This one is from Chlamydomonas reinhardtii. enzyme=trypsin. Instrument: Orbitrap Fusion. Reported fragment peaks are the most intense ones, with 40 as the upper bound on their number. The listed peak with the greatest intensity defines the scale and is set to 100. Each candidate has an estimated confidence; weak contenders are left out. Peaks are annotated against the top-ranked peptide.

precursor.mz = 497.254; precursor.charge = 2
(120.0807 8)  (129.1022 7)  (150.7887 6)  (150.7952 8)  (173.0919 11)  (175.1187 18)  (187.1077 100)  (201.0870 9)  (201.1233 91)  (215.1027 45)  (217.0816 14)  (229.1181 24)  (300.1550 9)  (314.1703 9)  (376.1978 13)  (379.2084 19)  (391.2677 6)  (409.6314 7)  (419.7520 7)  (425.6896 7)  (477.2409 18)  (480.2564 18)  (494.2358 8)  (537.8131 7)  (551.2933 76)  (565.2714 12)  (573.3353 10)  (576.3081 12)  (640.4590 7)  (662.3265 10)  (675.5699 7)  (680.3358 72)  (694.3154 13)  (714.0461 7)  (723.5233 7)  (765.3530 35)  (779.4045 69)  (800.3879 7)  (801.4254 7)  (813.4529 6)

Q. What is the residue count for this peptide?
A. Residues: 9.

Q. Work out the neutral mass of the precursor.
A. 992.493 Da, the result of (m/z minus 1.00728) times 2.

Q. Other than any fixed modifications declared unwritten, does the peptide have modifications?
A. No, nothing to report.

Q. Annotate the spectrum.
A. 187.1077 (a2); 201.1233 (VE-CO internal); 551.2933 (y5); 680.3358 (y6); 779.4045 (y7); 215.1027 (b2); 229.1181 (VE internal); 175.1187 (y1); 480.2564 (y4); 376.1978 (y3-NH3); 173.0919 (EA-CO internal); 662.3265 (y6-H2O); 300.1550 (VEA internal); 314.1703 (b3); 201.0870 (EA internal); 120.0807 (imm F)

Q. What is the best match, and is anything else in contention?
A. DVVEASFAR
Confidence: secure, 99%

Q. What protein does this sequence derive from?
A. Nicotinamide phosphoribosyltransferase (NPT1, D9I2J1), residues 200 to 208.